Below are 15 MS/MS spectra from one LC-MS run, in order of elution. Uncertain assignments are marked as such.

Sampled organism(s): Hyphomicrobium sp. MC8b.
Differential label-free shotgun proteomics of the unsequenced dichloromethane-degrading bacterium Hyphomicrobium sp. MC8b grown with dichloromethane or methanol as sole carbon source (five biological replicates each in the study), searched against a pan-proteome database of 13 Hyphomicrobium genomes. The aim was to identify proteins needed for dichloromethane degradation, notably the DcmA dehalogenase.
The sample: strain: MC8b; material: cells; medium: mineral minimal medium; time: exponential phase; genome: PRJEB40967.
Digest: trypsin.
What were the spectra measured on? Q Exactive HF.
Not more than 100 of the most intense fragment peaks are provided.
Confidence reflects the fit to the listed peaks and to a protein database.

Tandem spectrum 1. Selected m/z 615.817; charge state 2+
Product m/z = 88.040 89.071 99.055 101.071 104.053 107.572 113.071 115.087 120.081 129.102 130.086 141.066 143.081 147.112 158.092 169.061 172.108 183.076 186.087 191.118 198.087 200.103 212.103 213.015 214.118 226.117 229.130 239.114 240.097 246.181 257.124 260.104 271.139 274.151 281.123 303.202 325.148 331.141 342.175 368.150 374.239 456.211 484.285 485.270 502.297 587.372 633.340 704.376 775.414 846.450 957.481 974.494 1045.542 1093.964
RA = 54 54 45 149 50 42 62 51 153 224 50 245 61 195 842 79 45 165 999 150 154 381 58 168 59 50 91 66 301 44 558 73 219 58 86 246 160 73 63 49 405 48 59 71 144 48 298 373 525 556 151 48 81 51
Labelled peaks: y1+ +K (147.112); y7+ (775.414); y8+ +A (846.450); y9+ +Q (974.494); y10+ +A (1045.542); b2+ +NA (186.087); b3+ +A (257.124); b5+ +QA (456.211); y1-H2O+ (129.102); y1-NH3+ (130.086); y9-NH3+ (957.481); b2-NH3+ (169.061); b3-H2O+ (239.114); b3-NH3+ (240.097); b4-NH3+ (368.150); a2+ (158.092); a3+ (229.130); internal AA-CO (115.087); internal AA (143.081); internal AQ-CO (172.108); internal AQ (200.103); internal AAQ (271.139); internal AAQA (342.175); imm Q (101.071)
Proposed peptide: NAAQAIE(+14.02)SVEGK [less likely, 20%]; or NAAQAIESVE(+14.02)GK [less likely, 20%]

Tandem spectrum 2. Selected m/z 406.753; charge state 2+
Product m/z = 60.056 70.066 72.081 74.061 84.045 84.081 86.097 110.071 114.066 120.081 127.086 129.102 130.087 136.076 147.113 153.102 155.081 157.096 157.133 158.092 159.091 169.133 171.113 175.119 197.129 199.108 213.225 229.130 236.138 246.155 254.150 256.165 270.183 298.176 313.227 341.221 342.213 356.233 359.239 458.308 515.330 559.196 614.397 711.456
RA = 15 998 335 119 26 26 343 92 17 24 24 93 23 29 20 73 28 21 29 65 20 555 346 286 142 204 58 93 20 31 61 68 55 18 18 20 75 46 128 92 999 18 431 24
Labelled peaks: none
Proposed peptide: no peptide assigned

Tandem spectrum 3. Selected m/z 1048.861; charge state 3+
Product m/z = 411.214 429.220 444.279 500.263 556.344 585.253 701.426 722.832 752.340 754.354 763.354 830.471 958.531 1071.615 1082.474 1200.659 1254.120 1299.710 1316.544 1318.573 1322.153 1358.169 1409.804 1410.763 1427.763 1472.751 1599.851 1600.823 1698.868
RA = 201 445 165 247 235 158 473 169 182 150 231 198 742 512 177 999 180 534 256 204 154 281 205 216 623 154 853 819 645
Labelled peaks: y4+ (444.279); y6+ +TR (701.426); y7+ +E (830.471); y23++ (1322.153); b3+ +KYH (429.220); b4+ +A (500.263); b6+ +HD (752.340); b3-H2O+ (411.214)
Proposed peptide: KYHAHDEQNSFKVGDQVSIEETRPISK picked at isotope +2 [about even, 55%]

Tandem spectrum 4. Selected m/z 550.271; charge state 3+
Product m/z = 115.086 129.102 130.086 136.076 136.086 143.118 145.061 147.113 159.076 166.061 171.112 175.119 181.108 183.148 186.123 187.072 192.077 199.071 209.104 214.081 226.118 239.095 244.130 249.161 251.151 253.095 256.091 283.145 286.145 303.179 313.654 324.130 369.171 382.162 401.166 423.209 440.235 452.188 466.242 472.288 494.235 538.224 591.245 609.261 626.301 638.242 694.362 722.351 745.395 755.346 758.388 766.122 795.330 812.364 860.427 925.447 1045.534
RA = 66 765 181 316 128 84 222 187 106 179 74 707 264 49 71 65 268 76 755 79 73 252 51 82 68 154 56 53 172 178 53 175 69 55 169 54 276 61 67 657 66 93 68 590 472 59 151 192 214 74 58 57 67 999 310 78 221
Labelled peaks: y1+ +R (175.119); y2+ +Q (303.179); y3+ +H (440.235); y5+ +GE (626.301); y5++ (313.654); y6+ +E (755.346); y7+ +G (812.364); y8+ +I (925.447); b2+ +AH (209.104); b3+ +D (324.130); b5+ +GI (494.235); b6+ +D (609.261); b7+ +L (722.351); y3-NH3+ (423.209); y6-H2O++ (369.171); y7-NH3+ (795.330); a2+ (181.108); a5+ (466.242); internal GI-CO (143.118); internal GE-CO (159.076); internal GI (171.112); internal GE (187.072); internal HD (253.095); internal DGID (401.166); internal GEHQ (452.188)
Proposed peptide: AHDGIDLIGEGEHQR picked at isotope +2 [almost certain, 99%]
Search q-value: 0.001 | Stretches of unproven order: A1-H2, G4-I5, G11-E12

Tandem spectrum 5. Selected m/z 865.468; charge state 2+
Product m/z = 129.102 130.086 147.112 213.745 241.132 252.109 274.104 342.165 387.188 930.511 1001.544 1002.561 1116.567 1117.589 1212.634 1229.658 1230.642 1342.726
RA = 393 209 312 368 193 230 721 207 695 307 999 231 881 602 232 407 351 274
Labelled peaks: y1+ +K (147.112); y9+ (930.511); y10+ +A (1001.544); y11+ +D (1116.567); y12+ +L (1229.658); y13+ +L (1342.726); b4+ (387.188); y1-H2O+ (129.102); y1-NH3+ (130.086); y12-NH3+ (1212.634); internal SGE (274.104)
Proposed peptide: LSGELLDAANNRGTAVK picked at isotope +1 [highly likely, 90%]
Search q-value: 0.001 | Stretches of unproven order: L1-E4, A9-V16

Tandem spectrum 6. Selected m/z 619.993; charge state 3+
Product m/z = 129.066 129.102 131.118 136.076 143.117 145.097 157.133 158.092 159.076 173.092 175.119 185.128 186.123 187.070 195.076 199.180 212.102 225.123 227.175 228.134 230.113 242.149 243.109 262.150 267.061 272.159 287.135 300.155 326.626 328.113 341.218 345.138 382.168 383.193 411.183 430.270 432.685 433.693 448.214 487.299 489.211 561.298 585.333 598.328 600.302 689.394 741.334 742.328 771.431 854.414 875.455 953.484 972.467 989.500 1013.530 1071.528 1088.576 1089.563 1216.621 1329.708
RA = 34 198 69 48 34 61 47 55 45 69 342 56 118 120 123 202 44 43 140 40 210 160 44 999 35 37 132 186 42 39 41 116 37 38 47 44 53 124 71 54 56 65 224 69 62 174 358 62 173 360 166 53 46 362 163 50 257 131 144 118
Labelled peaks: y1+ +R (175.119); y2+ +S (262.150); y5+ +VAD(+14.02) (561.298); y6+ +K (689.394); y8+ +DA (875.455); y9+ +N (989.500); y10+ +V (1088.576); y11+ +Q (1216.621); y12+ +L (1329.708); b2+ +TQ (230.113); b3+ +D (345.138); y1-NH3+ (158.092); y9-NH3+ (972.467); y11-NH3++ (600.302); b2-H2O+ (212.102); b3-NH3+ (328.113); internal AI-CO (157.133); internal DA-CO (159.076); internal AI (185.128); internal DA (187.070); internal IL-CO (199.180); internal IL (227.175); internal QV (228.134); internal LQ (242.149); internal DAI (300.155); internal LQV (341.218)
Proposed peptide: TQDAILQVNDAKVAD(+14.02)SR [more likely than not, 65%]; or TQDAILQVNDAK(+14.02)VADSR [less likely, 15%]

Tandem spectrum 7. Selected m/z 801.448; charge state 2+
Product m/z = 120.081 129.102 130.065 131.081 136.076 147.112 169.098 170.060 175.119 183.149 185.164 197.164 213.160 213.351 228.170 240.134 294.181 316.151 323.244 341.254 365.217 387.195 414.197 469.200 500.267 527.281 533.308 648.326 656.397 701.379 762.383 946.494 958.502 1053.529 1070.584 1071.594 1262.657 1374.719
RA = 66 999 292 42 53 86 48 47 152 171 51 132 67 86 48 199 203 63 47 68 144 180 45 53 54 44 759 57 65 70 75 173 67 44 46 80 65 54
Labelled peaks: none
Proposed peptide: no confident match

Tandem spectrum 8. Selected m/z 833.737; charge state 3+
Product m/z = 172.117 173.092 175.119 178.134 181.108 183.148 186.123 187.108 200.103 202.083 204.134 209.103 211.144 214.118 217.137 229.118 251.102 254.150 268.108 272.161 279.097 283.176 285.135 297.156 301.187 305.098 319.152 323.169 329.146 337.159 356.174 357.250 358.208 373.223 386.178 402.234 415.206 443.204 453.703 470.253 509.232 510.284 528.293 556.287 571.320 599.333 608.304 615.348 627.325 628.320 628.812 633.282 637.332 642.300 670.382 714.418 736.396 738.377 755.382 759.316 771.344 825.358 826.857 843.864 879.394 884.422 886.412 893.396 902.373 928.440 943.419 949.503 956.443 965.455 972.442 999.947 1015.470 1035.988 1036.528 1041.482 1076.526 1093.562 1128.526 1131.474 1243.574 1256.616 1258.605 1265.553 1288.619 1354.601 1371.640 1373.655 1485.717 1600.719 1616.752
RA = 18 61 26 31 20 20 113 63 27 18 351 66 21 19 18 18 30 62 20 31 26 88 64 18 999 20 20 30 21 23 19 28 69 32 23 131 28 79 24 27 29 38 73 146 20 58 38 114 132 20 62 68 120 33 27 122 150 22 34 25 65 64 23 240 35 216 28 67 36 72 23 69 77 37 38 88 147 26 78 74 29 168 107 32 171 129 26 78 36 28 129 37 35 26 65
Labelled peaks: none
Proposed peptide: unidentified

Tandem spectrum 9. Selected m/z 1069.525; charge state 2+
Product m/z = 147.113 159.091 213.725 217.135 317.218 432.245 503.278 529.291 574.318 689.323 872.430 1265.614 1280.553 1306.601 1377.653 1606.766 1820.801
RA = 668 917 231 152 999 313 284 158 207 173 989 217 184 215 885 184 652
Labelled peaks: y1+ +K (147.113); y3+ +GI (317.218); y4+ +D (432.245); y5+ +A (503.278); y6+ +A (574.318); y12+ (1265.614); b5+ (529.291); b8+ +IDD (872.430); b12+ (1306.601); b13+ +A (1377.653); b13++ (689.323); a2+ (217.135); imm W (159.091)
Proposed peptide: IMAGRIDDFTGEAWAADGIK picked at isotope +1 [highly likely, 90%]
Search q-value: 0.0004 | Protein: Energy-dependent translational throttle protein EttA (ettA, A0A1I7NWI9) | Residues: 53-72 | Stretches of unproven order: I1-R5, I6-D8, F9-E12, G18-I19

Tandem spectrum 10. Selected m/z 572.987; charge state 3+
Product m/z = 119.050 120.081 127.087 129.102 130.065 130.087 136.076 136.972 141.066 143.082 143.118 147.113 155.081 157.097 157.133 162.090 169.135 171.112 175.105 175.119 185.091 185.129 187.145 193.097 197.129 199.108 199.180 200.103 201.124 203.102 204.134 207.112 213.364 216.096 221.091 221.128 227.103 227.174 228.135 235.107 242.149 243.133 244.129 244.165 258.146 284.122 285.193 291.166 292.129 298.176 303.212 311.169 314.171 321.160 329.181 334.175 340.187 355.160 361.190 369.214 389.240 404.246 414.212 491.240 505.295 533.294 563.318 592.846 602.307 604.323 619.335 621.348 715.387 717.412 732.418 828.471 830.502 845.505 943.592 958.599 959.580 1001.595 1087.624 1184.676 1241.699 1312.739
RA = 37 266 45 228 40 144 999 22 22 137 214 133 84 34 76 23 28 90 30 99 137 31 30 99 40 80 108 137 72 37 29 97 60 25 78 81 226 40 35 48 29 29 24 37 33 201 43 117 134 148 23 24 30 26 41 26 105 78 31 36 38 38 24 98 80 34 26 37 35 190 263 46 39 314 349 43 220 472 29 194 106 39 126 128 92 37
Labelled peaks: y1+ +K (147.113); y2+ +R (303.212); y4+ +AM (505.295); y5+ +N (619.335); y6+ +I (732.418); y7+ +L (845.505); y9+ +E(+14.02)V (1087.624); y10+ +P (1184.676); y10++ (592.846); y11+ +G (1241.699); y11++ (621.348); y12+ +A (1312.739); b2+ +LG (171.112); b3+ +Y (334.175); y1-H2O+ (129.102); y1-NH3+ (130.087); y5-NH3+ (602.307); y6-NH3+ (715.387); y7-NH3+ (828.471); a2+ (143.118); internal AAG (200.103); internal GYA (292.129); internal PE(+14.02)V (340.187); imm Y (136.076)
Proposed peptide: LGYAAGPE(+14.02)VLINAMRK [more likely than not, 75%]

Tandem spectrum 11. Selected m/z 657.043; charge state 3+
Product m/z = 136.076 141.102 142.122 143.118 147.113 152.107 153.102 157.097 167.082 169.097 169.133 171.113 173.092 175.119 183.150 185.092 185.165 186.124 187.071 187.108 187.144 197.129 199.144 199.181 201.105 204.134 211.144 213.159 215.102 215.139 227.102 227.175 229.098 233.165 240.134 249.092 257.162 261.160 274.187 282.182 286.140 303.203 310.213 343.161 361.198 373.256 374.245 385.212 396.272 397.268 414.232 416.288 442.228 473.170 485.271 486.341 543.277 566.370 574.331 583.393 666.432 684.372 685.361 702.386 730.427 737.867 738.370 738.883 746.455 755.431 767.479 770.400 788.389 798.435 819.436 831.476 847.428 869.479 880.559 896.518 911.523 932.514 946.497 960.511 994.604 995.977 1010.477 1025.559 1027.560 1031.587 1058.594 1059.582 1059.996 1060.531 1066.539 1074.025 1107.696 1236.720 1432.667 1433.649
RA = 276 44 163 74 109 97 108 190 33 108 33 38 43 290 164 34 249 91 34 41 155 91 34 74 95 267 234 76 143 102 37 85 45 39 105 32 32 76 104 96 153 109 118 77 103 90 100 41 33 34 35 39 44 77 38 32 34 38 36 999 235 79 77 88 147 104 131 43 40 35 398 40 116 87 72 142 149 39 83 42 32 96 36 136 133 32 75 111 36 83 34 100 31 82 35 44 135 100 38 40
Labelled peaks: y1+ +R (175.119); y2+ +V (274.187); y3+ +V (373.256); y4+ +I (486.341); y5+ +P (583.393); b2+ +GV (157.097); b5+ +VDA (442.228); b8+ +VKE (798.435); b9+ +L (911.523); y2-NH3+ (257.162); y5-NH3+ (566.370); y13-NH3++ (755.431); b13-H2O++ (684.372); a5+ (414.232); internal VDA (286.140); internal PIV (310.213)
Proposed peptide: GVVDAVKELEITMPIVVR picked at isotope +1 [almost certain, 99%]
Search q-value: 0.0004 | Protein: Succinate--CoA ligase [ADP-forming] subunit beta (sucC, A0A1I7NRW1) | Residues: 330-347 | Stretches of unproven order: G1-V2, V3-A5, V6-E8, E10-M13

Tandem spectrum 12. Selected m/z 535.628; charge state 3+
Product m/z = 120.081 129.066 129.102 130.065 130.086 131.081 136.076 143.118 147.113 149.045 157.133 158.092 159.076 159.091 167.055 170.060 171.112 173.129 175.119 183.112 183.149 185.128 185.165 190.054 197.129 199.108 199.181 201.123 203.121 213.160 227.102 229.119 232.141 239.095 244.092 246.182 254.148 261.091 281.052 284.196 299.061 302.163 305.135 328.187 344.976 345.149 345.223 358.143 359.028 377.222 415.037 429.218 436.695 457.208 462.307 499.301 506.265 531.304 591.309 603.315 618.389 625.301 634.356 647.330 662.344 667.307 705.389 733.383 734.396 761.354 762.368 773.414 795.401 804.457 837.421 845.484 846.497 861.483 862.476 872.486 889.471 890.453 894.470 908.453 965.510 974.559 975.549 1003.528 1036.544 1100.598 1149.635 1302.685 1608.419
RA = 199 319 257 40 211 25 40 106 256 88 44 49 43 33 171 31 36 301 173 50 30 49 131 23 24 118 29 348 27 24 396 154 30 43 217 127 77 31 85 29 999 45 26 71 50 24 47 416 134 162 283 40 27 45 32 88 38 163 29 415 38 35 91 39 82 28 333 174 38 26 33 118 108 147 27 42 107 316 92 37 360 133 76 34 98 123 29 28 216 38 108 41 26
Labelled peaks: none
Proposed peptide: unassigned

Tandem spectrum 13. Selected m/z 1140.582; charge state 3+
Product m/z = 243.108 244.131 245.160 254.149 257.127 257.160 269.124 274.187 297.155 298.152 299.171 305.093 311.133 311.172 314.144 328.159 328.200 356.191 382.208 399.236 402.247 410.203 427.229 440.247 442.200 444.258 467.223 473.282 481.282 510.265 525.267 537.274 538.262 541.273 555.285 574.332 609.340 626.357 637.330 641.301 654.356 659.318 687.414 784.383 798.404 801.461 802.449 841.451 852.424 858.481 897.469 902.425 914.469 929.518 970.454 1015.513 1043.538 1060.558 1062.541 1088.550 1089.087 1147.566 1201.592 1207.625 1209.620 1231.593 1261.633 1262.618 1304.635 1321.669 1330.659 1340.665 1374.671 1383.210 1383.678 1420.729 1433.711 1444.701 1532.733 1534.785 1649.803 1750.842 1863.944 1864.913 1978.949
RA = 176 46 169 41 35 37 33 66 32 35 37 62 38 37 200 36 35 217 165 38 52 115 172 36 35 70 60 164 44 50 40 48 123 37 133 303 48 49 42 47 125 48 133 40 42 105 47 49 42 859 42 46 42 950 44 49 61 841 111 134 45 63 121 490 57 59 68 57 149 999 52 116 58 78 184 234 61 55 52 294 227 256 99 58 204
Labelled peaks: y2+ +VR (274.187); y3+ +Q (402.247); y4+ +A (473.282); y5+ +T (574.332); y6+ +L (687.414); y7+ +N (801.461); y8+ +G (858.481); y9+ +A (929.518); y10+ +M (1060.558); y11+ +F (1207.625); y12+ +N (1321.669); y13+ +V (1420.729); y14+ +N (1534.785); y15+ +D (1649.803); y16+ +T (1750.842); y17+ +L (1863.944); y18+ +D (1978.949); y23++ (1261.633); y26++ +SGV (1383.210); b4+ (356.191); b5+ +A (427.229); b6+ +Q (555.285); b7+ +V (654.356); b9+ +SG (798.404); b10+ +V (897.469); y2-NH3+ (257.160); y8-NH3+ (841.451); y10-NH3+ (1043.538); y12-NH3+ (1304.635); y25-H2O++ (1330.659); y26-NH3++ (1374.671); b5-NH3+ (410.203); b6-H2O+ (537.274); b6-NH3+ (538.262); b7-NH3+ (637.330); a4+ (328.200); a5+ (399.236); a7+ (626.357); internal GGQ (243.108); internal KD (244.131); internal AQV (299.171); internal GGQA (314.144); internal QAQ (328.159)
Proposed peptide: LGGQAQVSGVAGTWKDLTDNVNFMAGNLTAQVR picked at isotope +1 [almost certain, 99%]
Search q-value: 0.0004 | Stretches of unproven order: L1-Q4, S8-G9, A11-K15, V32-R33

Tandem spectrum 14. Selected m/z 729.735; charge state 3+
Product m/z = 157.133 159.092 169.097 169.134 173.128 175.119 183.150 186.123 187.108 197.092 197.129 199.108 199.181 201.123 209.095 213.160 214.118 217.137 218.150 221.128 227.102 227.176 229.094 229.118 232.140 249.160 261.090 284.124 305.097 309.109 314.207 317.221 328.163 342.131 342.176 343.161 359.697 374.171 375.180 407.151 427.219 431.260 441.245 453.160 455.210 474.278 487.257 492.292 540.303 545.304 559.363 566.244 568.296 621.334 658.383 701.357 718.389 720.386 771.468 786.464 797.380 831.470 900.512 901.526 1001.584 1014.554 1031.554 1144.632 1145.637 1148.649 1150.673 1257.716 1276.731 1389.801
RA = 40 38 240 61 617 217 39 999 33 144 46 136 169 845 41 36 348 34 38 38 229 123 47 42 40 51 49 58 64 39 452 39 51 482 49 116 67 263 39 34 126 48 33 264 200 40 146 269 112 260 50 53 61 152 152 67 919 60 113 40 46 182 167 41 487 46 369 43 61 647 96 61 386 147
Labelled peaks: y1+ +R (175.119); y2+ +G (232.140); y4+ +FI (492.292); y5+ +E (621.334); y6+ +P (718.389); y6++ (359.697); y7+ +I (831.470); y9+ +GL (1001.584); y10+ +F (1148.649); y11+ +K (1276.731); b2+ +NV (214.118); b3+ +E (343.161); y6-NH3+ (701.357); b2-NH3+ (197.092); a2+ (186.123); internal EP-CO (199.108); internal LL-CO (199.181); internal VE-CO (201.123); internal EP (227.102); internal LL (227.176); internal VE (229.118); internal PED (342.131); internal PEF (374.171); internal VEPE (455.210); internal IPEF (487.257); internal PEDLL (568.296)
Proposed peptide: NVEPEDLLKFGLIPEFIGR picked at isotope +1 [almost certain, 99%]
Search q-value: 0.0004 | Protein: ATP-dependent Clp protease ATP-binding subunit ClpX (clpX, A0A1I7NGC1) | Residues: 281-299 | Stretches of unproven order: N1-V2, P4-L8, G11-L12, F16-I17

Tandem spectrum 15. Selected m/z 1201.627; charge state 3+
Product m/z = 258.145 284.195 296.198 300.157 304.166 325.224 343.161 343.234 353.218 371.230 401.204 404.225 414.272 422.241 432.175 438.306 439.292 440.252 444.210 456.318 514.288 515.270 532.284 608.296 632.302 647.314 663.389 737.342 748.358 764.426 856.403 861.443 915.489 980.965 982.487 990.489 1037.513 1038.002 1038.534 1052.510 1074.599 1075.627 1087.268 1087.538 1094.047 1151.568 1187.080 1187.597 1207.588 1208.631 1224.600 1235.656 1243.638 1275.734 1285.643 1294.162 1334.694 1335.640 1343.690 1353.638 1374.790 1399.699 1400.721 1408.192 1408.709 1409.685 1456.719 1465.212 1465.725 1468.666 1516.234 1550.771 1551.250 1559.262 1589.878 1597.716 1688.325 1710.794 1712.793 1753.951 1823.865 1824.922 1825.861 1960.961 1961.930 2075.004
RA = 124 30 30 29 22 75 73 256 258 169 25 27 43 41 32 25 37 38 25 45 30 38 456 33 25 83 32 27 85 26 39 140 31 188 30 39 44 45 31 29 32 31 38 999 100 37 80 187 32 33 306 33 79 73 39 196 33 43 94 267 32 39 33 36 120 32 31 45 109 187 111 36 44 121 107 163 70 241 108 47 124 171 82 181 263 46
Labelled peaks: y3+ +TQR (404.225); y4+ +Q (532.284); y5+ +D (647.314); y6+ +T (748.358); y7+ +L (861.443); y8+ +E (990.489); y9+ +P (1087.538); y10+ +H (1224.600); y11+ +E (1353.638); y12+ +D (1468.666); y13+ +E (1597.716); y14+ +L (1710.794); y15+ +L (1823.865); y16+ +H (1960.961); y16++ (980.965); y17++ +I (1037.513); y18++ +L (1094.047); y19++ +D (1151.568); y20++ +A (1187.080); y21++ +L (1243.638); y22++ +T (1294.162); y23++ +V (1343.690); y24++ +E (1408.192); y25++ +N (1465.212); y27++ +ST (1559.262); b3+ +ILG (284.195); b4+ +S (371.230); b9+ (915.489); y10-NH3+ (1207.588); y11-H2O+ (1335.640); y22-NH3++ (1285.643); y23-H2O++ (1334.694); y24-NH3++ (1399.699); y25-NH3++ (1456.719); y27-NH3++ (1550.771); b4-H2O+ (353.218); a4+ (343.234); internal LGS (258.145); internal LAD (300.157); internal NEV (343.161); internal TLAD (401.204); internal STNE (432.175); internal TNEV (444.210); y25++ iso1 (1465.725)
Proposed peptide: ILGSLSTNEVTLADLIHLLEDEHPELTDQTQR picked at isotope +2 [highly likely, 85%]; or ILGSLSTN(+0.98)EVTLADLIHLLEDEHPELTDQTQR picked at isotope +1 [less likely, 10%]
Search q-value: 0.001 | Protein: AAA ATPase domain-containing protein (SAMN04488557_0065, A0A1I7MTK4) | Residues: 854-885 | Stretches of unproven order: I1-G3, S6-T7, T30-R32